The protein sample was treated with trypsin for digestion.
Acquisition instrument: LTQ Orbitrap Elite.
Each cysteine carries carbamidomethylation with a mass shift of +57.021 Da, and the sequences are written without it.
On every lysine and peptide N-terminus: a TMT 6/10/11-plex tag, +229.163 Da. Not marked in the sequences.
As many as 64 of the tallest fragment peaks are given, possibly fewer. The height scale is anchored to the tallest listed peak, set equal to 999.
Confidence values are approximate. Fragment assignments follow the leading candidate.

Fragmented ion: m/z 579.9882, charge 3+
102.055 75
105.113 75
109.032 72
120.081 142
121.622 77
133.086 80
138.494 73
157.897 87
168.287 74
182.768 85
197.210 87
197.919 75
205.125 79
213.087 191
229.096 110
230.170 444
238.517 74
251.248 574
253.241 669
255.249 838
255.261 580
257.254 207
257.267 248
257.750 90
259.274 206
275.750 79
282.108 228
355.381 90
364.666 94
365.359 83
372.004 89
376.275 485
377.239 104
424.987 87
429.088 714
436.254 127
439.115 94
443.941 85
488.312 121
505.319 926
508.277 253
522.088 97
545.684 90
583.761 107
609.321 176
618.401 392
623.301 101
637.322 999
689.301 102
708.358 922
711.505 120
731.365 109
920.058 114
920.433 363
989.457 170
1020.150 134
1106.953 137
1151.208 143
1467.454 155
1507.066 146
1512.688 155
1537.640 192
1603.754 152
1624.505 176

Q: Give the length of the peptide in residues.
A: The peptide has 11 residues.

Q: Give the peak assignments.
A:
376.275 → y1 +K
505.319 → y2 +E
618.401 → y3 +I
377.239 → b1 +F
508.277 → b2 +M
637.322 → b3 +E
708.358 → b4 +A
920.433 → b6 +PD
989.457 → b7-H2O
609.321 → a3
102.055 → Imm-E
120.081 → Imm-F
230.170 → tag ion

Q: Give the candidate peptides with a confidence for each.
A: FMEAPDSLIEK
Match confidence: 99%

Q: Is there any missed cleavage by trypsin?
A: No.

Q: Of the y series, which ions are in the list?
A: y1, y2 and y3.

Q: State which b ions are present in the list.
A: b1, b2, b3, b4 and b6.

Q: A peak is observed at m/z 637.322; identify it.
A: The peak at m/z 637.322 is b3: the first 3 residues (FME), charge 1+.